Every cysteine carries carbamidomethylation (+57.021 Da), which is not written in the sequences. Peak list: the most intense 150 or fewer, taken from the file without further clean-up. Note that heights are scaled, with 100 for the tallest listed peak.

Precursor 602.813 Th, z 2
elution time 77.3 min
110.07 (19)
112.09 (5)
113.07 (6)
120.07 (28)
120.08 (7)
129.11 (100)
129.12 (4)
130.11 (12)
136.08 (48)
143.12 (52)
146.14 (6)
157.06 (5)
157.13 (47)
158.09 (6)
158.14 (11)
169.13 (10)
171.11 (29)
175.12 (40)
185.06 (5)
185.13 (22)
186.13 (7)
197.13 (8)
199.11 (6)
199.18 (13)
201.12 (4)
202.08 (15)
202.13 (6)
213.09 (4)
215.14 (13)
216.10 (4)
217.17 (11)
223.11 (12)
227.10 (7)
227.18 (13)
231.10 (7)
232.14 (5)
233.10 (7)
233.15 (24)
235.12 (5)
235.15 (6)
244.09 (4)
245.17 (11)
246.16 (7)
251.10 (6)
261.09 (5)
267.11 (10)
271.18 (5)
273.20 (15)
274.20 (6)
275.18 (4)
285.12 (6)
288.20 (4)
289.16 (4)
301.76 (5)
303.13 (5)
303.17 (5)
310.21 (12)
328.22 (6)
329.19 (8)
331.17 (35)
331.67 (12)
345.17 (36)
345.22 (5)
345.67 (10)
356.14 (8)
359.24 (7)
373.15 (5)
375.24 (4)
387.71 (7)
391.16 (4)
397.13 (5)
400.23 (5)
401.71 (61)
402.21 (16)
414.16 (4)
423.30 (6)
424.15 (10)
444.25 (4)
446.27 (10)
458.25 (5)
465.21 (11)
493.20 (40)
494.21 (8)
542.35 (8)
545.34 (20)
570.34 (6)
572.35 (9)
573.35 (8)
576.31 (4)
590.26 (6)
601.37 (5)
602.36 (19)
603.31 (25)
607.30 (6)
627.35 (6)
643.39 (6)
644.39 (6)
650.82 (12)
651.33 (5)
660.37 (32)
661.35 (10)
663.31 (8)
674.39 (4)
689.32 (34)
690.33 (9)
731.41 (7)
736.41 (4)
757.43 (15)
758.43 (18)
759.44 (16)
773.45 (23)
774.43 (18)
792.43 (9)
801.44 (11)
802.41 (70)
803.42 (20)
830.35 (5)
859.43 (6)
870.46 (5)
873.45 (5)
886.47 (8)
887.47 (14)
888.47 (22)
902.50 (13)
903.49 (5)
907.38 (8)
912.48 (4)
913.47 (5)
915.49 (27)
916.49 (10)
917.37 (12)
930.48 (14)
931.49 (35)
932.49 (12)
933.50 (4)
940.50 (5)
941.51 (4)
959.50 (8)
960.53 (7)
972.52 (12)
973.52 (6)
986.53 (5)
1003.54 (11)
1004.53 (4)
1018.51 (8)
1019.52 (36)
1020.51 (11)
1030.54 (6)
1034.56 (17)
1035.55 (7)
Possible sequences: {"SNTEIDVASLR": "90%"}
Elemental formula: C49H85N15O20; Matched intensity: 11%; Backbone bonds with an ion: 9 of 10; From protein: Adenosylhomocysteinase 3 (AHCYL2, Q96HN2); Taxon: Homo sapiens; Residues whose order the peaks leave open: S1-N2
Peak assignments:
ion	m/z
y1 +R	175.12
y2 +L	288.20
y3 +S	375.24
y4 +A	446.27
y5 +V	545.34
y6 +D	660.37
y7 +I	773.45
y8 +E	902.50
y9 +T	1003.54
b2 +SN	202.08
b3 +T	303.13
y1-NH3	158.09
y2-NH3	271.18
b2-NH3	185.06
b3-H2O	285.12
b4-H2O	414.16
immonium R-NH3	112.09
y8 iso1	903.49

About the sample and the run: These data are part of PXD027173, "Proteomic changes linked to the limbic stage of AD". Biological source: Homo sapiens. Sample details: material: brain tissue, entorhinal cortex; clinical group: Alzheimer's disease (Braak stage III-IV); extract: NAS-d3 chemical acetylation, unenriched peptides (global proteome and acetylome). The peptides come from proteins digested with trypsin. Spectra from Q Exactive HF, fragmentation method HCD.